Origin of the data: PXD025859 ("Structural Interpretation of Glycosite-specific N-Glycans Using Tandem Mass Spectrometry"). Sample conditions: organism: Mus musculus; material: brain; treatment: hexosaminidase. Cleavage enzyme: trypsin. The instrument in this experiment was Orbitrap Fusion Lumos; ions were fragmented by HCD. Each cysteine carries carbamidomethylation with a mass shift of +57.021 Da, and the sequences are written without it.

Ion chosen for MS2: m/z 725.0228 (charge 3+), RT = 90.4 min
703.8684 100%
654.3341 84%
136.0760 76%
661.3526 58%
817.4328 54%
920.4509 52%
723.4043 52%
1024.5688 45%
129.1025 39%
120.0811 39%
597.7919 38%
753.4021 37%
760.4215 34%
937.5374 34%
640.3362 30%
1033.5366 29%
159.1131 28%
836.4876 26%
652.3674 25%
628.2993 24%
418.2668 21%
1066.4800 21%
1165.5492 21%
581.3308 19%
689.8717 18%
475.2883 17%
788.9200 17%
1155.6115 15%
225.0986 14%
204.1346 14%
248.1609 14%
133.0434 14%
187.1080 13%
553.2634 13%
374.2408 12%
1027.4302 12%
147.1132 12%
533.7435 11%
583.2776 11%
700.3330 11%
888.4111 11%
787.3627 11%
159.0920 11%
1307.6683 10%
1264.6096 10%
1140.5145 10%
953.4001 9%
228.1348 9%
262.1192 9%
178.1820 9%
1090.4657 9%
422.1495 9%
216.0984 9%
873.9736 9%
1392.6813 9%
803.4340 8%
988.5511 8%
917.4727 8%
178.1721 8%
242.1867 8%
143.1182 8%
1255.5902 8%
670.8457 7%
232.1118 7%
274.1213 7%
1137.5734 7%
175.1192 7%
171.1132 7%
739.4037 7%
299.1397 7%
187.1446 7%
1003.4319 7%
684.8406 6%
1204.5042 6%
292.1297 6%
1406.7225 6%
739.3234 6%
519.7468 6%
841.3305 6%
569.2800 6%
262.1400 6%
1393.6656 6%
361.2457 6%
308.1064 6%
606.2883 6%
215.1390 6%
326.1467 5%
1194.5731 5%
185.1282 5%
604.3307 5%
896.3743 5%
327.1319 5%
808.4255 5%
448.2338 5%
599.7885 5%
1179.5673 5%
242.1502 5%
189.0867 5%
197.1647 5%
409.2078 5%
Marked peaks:
147.1132 y1 +K
204.1346 y2 +G
159.1131 y3++ +L
374.2408 y4 +G
475.2883 y5 +T
604.3307 y6 +E
661.3526 y7 +G
760.4215 y8 +V
920.4509 y9 +C
1033.5366 y10 +L
187.1080 b2 +SV
606.2883 b6
1027.4302 b9 +CFN
1140.5145 b10 +I
129.1025 y1-H2O
228.1348 int GLG
422.1495 int CFN
120.0811 imm F
133.0434 imm C(cam)
ID: SVSQGFCFNILCVGETGLGK, confident
Molecular formula: C94H149N25O30S2
Precursor error: +5.6 ppm
Matched intensity: 25%
Neutral mass: 2172.047 Da
Order taken from the database: S1-V2, S3-F6, C7-N9
Probably co-isolated: SHGLKPMAFNDGIYYNSDTSFGSFDK/4 at m/z 725.33, with b2 225.0986, y2 262.1400, y3 409.2078, y5 553.2634, y6 700.3330, y7 787.3627, y8 888.4111, y9 1003.4319, y10 1090.4657, b12 1255.5902